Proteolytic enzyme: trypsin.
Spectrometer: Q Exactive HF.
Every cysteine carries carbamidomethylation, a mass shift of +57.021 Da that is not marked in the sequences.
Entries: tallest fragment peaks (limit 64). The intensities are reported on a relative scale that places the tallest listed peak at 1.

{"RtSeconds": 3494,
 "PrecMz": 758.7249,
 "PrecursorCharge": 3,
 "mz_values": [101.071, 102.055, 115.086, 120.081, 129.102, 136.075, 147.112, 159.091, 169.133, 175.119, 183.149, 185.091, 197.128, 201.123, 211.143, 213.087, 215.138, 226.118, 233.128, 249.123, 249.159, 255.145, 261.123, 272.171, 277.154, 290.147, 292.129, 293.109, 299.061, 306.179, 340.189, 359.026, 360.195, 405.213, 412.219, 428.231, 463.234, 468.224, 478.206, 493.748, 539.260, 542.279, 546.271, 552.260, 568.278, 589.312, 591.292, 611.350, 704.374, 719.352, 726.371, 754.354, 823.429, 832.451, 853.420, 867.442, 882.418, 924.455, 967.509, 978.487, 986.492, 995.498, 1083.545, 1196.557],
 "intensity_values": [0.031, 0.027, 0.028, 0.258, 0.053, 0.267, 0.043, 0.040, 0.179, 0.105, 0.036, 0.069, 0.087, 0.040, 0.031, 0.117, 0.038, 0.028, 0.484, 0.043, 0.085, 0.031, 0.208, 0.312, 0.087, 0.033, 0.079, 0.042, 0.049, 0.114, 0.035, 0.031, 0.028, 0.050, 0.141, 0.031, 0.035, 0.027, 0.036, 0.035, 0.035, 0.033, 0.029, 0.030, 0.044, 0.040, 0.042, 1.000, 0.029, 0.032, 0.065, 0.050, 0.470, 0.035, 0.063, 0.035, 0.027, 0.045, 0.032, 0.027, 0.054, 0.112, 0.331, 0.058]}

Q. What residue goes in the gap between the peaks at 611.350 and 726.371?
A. A residue mass of 115.027, that of aspartate (D), matches the observed gap of 115.021.

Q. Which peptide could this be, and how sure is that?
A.
#1 YLYQWLGAPVPYPDPLEPR [0.98]

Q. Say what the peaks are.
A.
101.071  Q immonium
102.055  E immonium
136.075  Y immonium
159.091  W immonium
169.133  int(PV-CO)
175.119  y1
183.149  int(PL-CO)
185.091  int(PD-CO)
197.128  int(PV)
211.143  int(PL)
213.087  int(PD)
226.118  int(GAP)
233.128  int(PY-CO)
249.159  a2
255.145  y2-NH3
261.123  int(PY)
272.171  y2
277.154  b2
292.129  int(YQ)
306.179  y5²⁺
340.189  int(PLE)
405.213  int(LYQ)
412.219  y7²⁺
428.231  int(QWL)
478.206  int(YQW)
493.748  y8²⁺
542.279  y9²⁺
568.278  b4
591.292  int(LYQW)
611.350  y5
704.374  y18³⁺
726.371  y6
754.354  b5
823.429  y7
867.442  b6
924.455  b7
967.509  a8
986.492  y8
995.498  b8
1083.545  y9